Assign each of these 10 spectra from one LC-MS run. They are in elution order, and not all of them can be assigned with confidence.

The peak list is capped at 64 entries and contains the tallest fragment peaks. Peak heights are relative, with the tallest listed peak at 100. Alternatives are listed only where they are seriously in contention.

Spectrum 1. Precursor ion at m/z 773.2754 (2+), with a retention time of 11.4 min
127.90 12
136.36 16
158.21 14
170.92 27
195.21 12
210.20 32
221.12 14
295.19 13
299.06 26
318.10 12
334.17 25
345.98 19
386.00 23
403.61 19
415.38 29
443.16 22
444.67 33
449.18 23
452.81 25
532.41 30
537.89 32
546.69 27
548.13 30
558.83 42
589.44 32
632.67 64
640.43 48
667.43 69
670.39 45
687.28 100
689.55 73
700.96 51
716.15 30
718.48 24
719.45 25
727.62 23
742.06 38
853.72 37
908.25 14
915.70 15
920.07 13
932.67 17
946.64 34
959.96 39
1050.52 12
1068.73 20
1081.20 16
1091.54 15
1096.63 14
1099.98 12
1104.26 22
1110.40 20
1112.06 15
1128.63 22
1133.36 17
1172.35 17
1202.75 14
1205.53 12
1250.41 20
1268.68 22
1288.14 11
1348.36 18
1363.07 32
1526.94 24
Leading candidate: none found

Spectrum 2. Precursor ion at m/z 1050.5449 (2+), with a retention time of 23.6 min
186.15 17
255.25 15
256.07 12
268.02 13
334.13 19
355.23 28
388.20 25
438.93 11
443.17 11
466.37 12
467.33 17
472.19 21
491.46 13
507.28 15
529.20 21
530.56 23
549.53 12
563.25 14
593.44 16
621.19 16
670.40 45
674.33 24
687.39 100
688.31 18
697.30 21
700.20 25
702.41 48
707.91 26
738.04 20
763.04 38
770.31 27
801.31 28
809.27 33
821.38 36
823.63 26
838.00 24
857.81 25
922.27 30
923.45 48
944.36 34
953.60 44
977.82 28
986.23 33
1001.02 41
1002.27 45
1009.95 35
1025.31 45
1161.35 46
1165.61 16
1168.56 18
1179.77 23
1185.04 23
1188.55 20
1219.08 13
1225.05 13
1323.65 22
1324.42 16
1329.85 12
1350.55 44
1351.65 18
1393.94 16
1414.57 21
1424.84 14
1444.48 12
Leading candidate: no peptide assigned

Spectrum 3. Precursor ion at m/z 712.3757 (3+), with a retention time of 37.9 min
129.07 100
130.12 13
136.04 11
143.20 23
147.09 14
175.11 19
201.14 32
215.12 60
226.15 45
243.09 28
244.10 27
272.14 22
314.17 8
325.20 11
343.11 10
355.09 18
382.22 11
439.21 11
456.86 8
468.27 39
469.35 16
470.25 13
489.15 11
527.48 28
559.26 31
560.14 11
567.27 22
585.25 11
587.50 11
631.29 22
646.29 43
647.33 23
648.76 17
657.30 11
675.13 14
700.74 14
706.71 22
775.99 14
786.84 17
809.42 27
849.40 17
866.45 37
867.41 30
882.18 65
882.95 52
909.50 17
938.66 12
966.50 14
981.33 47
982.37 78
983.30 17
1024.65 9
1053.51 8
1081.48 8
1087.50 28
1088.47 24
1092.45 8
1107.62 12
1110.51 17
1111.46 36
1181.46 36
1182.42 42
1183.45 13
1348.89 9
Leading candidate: unidentified

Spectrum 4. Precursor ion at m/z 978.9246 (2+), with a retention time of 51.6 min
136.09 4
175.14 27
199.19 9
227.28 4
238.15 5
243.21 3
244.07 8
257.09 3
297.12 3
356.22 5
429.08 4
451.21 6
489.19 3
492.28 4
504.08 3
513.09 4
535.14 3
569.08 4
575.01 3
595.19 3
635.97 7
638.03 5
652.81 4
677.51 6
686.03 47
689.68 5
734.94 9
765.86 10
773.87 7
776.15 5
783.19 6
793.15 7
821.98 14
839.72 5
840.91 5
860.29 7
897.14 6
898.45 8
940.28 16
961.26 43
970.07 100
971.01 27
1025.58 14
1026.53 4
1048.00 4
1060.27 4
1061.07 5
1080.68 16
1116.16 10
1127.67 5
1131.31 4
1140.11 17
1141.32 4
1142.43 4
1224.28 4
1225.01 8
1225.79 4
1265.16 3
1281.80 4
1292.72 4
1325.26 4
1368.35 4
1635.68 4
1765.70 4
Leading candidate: no confident match

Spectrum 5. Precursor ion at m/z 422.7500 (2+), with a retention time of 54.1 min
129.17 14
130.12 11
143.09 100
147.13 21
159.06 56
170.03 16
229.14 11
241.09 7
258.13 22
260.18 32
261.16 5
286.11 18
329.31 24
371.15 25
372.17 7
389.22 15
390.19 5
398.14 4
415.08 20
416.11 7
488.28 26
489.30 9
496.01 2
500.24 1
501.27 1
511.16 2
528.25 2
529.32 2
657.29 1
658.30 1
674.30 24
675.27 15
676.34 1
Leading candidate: no peptide assigned

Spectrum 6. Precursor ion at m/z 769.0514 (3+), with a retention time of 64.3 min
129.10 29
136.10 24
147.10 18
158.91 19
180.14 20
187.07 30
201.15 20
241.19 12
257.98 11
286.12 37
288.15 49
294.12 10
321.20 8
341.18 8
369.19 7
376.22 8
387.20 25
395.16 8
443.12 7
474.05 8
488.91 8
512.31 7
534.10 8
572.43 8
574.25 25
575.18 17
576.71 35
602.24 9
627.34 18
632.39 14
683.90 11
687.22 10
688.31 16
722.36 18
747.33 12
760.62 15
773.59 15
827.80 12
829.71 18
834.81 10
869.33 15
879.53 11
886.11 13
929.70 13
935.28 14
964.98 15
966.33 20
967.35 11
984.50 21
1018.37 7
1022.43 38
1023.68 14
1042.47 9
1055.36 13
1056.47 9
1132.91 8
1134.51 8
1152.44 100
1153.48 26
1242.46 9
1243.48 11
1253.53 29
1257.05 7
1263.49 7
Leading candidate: MAGMKESQISAEIELLPTNDK
How sure: secure, 98%
Monoisotopic mass: 2304.1341 Da | Mass error: -0.8 ppm | Intensity explained: 22%
Assigned peaks:
1022.43,b19++
129.10,y1-H2O+
574.25,y5+
722.36,y13++
829.71,y15++
147.10,y1+
632.39,b12++
1023.68,y18++
929.70,y8+
687.22,y6+
1042.47,y9+
376.22,y3+
1134.51,b11+
488.91,b9++
1263.49,b12+

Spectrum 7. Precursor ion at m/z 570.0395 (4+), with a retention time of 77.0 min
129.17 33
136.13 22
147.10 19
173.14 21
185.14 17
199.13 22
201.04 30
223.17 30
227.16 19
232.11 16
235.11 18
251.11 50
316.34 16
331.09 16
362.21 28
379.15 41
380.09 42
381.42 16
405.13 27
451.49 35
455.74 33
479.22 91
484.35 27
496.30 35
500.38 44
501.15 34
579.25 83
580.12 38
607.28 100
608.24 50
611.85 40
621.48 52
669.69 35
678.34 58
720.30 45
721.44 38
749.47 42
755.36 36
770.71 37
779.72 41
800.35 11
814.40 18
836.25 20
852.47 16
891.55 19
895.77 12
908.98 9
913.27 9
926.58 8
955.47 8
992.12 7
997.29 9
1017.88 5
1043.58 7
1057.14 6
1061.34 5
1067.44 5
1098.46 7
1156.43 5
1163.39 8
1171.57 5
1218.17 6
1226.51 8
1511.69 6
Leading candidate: unknown

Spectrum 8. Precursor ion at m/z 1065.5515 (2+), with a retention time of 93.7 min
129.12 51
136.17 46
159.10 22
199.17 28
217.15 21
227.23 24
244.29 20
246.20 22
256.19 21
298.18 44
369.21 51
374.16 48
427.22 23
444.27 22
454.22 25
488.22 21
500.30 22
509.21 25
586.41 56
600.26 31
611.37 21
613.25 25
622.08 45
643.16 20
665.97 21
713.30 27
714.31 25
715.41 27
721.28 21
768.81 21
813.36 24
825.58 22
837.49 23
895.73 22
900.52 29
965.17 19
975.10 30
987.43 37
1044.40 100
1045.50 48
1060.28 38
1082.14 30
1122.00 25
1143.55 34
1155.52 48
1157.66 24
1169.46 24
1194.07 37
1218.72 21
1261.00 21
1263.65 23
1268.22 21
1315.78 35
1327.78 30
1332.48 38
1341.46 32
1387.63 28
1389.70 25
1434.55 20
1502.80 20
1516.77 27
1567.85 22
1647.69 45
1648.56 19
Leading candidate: no reliable match

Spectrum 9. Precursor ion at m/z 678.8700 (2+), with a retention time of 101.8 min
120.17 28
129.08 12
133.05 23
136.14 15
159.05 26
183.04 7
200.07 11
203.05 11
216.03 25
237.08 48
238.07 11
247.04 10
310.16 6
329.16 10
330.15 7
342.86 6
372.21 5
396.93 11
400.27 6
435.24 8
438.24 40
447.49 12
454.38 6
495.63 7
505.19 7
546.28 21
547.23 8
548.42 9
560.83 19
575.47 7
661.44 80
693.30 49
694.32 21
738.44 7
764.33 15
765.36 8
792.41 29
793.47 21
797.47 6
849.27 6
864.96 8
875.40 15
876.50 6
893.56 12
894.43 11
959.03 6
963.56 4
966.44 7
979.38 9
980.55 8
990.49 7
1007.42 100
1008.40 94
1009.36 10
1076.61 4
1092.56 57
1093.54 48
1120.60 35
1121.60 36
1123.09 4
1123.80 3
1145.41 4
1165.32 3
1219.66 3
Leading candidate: RFLEFVTNIFA
How sure: probable, 90%
Monoisotopic mass: 1355.7238 Da | Mass error: +1.2 ppm | Intensity explained: 37%
Assigned peaks:
1007.42,b8+
693.30,b5+
237.08,y2+
1120.60,b9+
792.41,b6+
120.17,F immonium
546.28,b4+
694.32,b5+ iso1
560.83,b9++
875.40,b7-H2O+
893.56,b7+
129.08,a1+
447.49,b7++
396.93,b6++
990.49,b8-NH3+
400.27,b3-NH3+

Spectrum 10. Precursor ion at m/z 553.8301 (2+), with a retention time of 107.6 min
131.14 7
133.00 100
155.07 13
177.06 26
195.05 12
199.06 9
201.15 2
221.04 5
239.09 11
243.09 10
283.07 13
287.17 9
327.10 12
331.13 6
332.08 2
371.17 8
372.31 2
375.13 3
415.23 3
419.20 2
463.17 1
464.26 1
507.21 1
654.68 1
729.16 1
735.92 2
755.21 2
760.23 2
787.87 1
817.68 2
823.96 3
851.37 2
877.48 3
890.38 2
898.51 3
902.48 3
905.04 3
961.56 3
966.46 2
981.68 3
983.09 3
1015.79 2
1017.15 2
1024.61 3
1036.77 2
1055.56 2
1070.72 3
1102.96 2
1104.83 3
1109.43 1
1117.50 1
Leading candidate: not identified

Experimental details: Species of origin: Xenopus laevis. The study asks why the histone variant H3.3, and in particular its serine 31, is required for Xenopus gastrulation. Biotinylated H3.3 N-terminal tail peptides (wild type, S31A, phospho-mimic S31D) were used as baits in pull-downs from interphase or mitotic Xenopus egg extracts to identify proteins attracted or repelled by the S31 change. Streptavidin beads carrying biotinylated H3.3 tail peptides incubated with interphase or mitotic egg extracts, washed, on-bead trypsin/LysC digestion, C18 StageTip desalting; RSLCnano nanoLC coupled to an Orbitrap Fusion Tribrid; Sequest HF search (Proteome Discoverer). Enzymatic digestion was performed using trypsin. For these spectra the fragmentation method was HCD. Expect fragment mass errors of up to 0.5 m/z.